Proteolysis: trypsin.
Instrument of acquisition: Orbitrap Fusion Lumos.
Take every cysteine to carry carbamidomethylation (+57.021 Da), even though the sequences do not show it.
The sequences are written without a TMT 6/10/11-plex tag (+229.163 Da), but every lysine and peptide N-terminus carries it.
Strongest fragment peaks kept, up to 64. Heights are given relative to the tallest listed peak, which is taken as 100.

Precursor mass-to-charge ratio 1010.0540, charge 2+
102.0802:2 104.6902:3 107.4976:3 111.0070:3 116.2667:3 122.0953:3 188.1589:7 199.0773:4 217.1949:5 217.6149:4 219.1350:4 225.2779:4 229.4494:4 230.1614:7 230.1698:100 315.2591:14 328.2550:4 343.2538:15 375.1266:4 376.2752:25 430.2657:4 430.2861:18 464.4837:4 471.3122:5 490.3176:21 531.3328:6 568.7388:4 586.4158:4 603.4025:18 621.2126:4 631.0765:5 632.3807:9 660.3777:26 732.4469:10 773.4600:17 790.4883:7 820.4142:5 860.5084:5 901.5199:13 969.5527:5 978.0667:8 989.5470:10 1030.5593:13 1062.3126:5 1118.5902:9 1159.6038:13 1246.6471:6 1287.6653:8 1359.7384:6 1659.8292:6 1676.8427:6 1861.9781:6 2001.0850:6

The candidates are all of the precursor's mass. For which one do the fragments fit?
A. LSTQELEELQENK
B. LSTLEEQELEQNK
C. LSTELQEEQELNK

C

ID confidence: 0.99
Fragment ions:
376.2752 y1
490.3176 y2
603.4025 y3
732.4469 y4
860.5084 y5
989.5470 y6
1118.5902 y7
1246.6471 y8
1359.7384 y9
1676.8427 y12
343.2538 b1
430.2861 b2
531.3328 b3
660.3777 b4
773.4600 b5
901.5199 b6
1030.5593 b7
1159.6038 b8
1287.6653 b9
1659.8292 y12-NH3
315.2591 a1
632.3807 a4
230.1698 tag ion